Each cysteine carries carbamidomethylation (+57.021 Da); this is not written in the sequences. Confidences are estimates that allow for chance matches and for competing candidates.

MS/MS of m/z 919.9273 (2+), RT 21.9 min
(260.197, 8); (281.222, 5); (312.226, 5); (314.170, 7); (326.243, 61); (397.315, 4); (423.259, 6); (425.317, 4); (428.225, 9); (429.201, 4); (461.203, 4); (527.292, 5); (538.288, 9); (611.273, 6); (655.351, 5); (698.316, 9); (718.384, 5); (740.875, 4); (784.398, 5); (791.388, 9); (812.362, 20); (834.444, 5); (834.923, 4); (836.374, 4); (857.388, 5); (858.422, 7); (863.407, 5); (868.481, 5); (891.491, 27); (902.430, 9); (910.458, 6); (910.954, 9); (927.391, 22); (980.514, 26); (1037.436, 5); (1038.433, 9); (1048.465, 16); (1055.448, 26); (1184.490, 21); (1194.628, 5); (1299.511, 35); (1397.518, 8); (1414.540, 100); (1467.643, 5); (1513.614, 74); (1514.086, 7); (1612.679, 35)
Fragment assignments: y2 260.197; y3 423.259; y4 538.288; y5 698.316; y6 812.362; y7 927.391; y8 1055.448; y9 1184.490; y10 1299.511; y11 1414.540; y12 1513.614; y13 1612.679; b3 326.243; b4 425.317; y8-H2O 1037.436; y8-NH3 1038.433; y11-NH3 1397.518; a4 397.315; int. LVV 312.226; int. VVD 314.170; int. VVDD 429.201
Possible identities:
1. ILVVDDEQDNCDYLK (almost certain, 99%)
Mods: only the fixed ones; Formula: C78H123N19O30S; Calculated monoisotopic mass: 1837.8404 Da; Precursor error: -0.2 ppm; Explained intensity: 70%; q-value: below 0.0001; Species: Myxococcus xanthus; Stretches of unproven order: L14-K15

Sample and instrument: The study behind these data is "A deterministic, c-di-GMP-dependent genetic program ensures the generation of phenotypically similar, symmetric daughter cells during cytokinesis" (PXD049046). Sample organism: Myxococcus xanthus. The study asks how the diguanylate cyclase DmxA is recruited to the cell division site in Myxococcus xanthus and how its cytokinesis-timed c-di-GMP burst yields phenotypically similar daughter cells. Proximity labelling with miniTurbo-tagged baits (DmxA, FtsK) versus an sfGFP-miniTurbo control was used in cephalexin-treated cells to find divisome partners. The proteins were cleaved with trypsin. Instrument: Orbitrap Exploris 480 (fragmentation by HCD).